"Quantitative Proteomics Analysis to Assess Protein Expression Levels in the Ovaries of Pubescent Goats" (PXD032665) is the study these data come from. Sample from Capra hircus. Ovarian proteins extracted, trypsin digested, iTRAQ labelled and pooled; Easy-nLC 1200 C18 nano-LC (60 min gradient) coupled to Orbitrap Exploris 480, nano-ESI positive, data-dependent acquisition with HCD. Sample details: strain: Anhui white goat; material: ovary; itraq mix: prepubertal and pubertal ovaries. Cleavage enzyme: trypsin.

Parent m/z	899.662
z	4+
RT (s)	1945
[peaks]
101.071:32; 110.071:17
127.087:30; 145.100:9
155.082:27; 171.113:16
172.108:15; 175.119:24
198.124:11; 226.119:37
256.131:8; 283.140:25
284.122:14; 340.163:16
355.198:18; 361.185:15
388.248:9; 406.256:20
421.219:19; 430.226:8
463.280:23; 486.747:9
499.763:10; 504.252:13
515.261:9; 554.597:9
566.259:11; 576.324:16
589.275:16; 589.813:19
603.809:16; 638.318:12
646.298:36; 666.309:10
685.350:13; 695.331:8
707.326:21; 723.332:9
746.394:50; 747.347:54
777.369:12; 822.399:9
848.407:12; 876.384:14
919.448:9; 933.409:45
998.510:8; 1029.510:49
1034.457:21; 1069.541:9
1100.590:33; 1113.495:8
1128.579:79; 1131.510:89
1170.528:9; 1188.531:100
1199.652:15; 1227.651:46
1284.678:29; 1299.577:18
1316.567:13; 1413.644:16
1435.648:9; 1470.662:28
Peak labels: 175.119 = y1 | 504.252 = y5 | 777.369 = y7 | 848.407 = y8 | 919.448 = y9 | 1435.648 = y14 | 1299.577 = y23 2+ | 576.324 = b3 | 998.510 = b7 | 499.763 = b7 2+ | 1069.541 = b8 | 603.809 = b9 2+ | 685.350 = b10 2+ | 554.597 = b12 3+ | 822.399 = b12-H2O 2+ | 101.071 = Q immonium | 110.071 = H immonium
Ranking: {"[+304.2054]-AAEAHVDAHYYEQNEQPTGTC[+57.0215]AAC[+57.0215]ITGGNR": "90%"}
Intensity explained: 17%; Neutral mass: 3594.619 Da; Stretches of unproven order: A1-E3, A4-D7, Y11-E12, Q13-Q16, P17-C21, C24-I25, T26-N29